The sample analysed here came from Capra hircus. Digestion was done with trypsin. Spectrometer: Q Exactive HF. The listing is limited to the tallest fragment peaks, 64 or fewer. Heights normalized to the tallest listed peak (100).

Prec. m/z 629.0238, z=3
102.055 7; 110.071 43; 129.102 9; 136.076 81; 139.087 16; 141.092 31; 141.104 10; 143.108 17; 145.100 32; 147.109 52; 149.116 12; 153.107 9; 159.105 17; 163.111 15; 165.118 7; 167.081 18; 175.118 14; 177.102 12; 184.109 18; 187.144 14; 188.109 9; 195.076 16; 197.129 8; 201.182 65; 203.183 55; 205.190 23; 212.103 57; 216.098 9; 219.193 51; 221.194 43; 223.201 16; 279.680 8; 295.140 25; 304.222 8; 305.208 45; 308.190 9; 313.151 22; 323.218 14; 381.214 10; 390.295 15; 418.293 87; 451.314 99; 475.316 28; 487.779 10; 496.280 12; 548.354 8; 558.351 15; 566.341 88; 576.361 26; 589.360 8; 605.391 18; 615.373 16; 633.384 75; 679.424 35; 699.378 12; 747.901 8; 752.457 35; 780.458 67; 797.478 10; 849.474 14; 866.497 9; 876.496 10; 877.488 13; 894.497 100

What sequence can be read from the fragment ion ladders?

Precursor (3+) at m/z 629.0238: neutral mass 1884.050 Da.

Starting from water plus a proton (19.018), the y series reads from the C-terminus:
y1 451.314: +432.296 = K(+304.21)
y2 566.341: +115.027 = D
y3 679.424: +113.083 = L/I
What remains between the final y ion and the whole peptide (MH+)? 1205.63 = a gap of unknown composition

Beginning at a proton (1.007), read the b ions from the N-terminus:
b1 418.293: +417.286 = L/I with the terminal +304.21
b2 475.316: +57.023 = G
b3 576.361: +101.045 = T
b4 633.384: +57.023 = G
b5 780.458: +147.074 = F
b6 894.497: +114.039 = N

Joining the ladders at b 894.497 and y 679.424: 312.14 = a gap of unknown composition

The steps fix (+304.21)-LGTGFN[312.14 Da]LDK(+304.21), where a mass stands for residues that they leave open. I and L are not distinguished.

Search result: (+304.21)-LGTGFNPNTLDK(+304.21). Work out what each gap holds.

PNT weighs 312.143, for the gap of 312.14.
The peptide's calculated mass is 1884.057 Da.

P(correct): 99%
Identified fragments:
* 451.314 = y1
* 566.341 = y2
* 679.424 = y3
* 496.280 = y6^2
* 418.293 = b1
* 475.316 = b2
* 576.361 = b3
* 633.384 = b4
* 780.458 = b5
* 894.497 = b6
* 877.488 = y5-NH3
* 487.779 = y6-NH3^2
* 558.351 = b3-H2O
* 615.373 = b4-H2O
* 390.295 = a1
* 605.391 = a4
* 752.457 = a5
* 866.497 = a6
* 216.098 = GTG internal
* 305.208 = cleaved tag